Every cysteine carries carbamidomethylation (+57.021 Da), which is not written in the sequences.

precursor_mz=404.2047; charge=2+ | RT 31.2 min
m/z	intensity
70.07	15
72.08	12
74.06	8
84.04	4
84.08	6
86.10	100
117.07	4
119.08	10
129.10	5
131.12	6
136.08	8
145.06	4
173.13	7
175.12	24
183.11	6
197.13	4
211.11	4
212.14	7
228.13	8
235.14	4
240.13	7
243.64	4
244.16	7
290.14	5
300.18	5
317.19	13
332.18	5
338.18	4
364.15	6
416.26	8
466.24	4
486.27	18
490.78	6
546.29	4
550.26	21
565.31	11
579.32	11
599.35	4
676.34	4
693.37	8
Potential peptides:
#1 GSIM[+15.9949]LDR (0.60)
Measured neutral mass: 806.395 Da
Labelled peaks:
70.07	15	?
72.08	12	?
74.06	8	?
84.04	4	?
84.08	6	?
86.10	100	Imm-L/I
117.07	4	a(2)
119.08	10	?
129.10	5	?
131.12	6	?
136.08	8	?
145.06	4	b(2)
173.13	7	?
175.12	24	y(1)
183.11	6	?
197.13	4	?
211.11	4	?
212.14	7	?
228.13	8	?
235.14	4	?
240.13	7	b(3)-H2O
243.64	4	?
244.16	7	?
290.14	5	y(2)
300.18	5	y(5)-CH4SO++
317.19	13	?
332.18	5	y(5)++
338.18	4	?
364.15	6	?
416.26	8	?
466.24	4	?
486.27	18	y(4)-CH4SO
490.78	6	?
546.29	4	?
550.26	21	y(4)
565.31	11	?
579.32	11	?
599.35	4	y(5)-CH4SO
676.34	4	?
693.37	8	?

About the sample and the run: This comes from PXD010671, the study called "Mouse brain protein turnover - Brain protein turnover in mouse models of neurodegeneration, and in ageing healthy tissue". The sample analysed here came from Mus musculus. Sample conditions: medium: heavy lysine (13C6-lysine) diet. Digestion was done with trypsin. The instrument in this experiment was Q Exactive; ions were fragmented by HCD.